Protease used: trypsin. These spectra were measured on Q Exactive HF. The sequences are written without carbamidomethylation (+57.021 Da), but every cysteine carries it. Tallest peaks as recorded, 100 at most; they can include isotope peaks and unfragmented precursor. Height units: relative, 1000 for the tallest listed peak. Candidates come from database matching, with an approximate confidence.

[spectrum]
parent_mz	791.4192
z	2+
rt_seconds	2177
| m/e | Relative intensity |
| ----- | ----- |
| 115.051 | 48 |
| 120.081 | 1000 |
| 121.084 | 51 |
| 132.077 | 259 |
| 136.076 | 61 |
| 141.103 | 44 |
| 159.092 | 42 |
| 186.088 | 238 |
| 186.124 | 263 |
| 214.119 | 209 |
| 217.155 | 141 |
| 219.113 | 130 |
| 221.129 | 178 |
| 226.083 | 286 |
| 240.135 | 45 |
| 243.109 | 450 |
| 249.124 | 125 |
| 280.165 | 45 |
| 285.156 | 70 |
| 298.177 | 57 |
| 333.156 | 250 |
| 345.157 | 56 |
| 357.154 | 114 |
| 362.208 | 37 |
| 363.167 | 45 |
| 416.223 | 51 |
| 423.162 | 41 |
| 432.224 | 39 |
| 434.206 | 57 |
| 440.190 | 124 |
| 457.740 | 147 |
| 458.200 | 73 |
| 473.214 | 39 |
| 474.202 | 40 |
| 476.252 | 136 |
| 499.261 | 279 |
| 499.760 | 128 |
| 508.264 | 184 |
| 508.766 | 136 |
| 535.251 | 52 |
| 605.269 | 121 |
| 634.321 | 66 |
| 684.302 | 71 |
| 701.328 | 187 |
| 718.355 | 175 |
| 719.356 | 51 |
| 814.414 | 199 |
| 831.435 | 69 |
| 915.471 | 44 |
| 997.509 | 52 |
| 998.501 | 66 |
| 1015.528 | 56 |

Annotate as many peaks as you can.
y2: 217.155
b2: 243.109
b3: 357.154
b4: 458.200
b5: 605.269
b6: 718.355
b7: 831.435
b2-NH3: 226.083
b4-H2O: 440.190
b6-NH3: 701.328
b7-NH3: 814.414
b9-H2O: 1015.528
int(AN): 186.088
int(NV-CO): 186.124
int(NV): 214.119
int(FA): 219.113
int(TF-CO): 221.129
int(TF): 249.124
int(ANV): 285.156
int(FAN): 333.156
int(NTF-H2O): 345.157
int(TFL): 362.208
int(NTF): 363.167
int(FANV): 432.224
int(TFAN): 434.206
int(NTFL): 476.252
imm(F): 120.081
imm(F) isotope: 121.084
b6 isotope: 719.356

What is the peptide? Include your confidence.
NQNTFLLTTFANVV (prob. 99%)

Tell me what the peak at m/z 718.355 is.
The m/z 718.355 peak is b6, meaning the first 6 residues (NQNTFL), charge 1+.

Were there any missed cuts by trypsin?
No, none.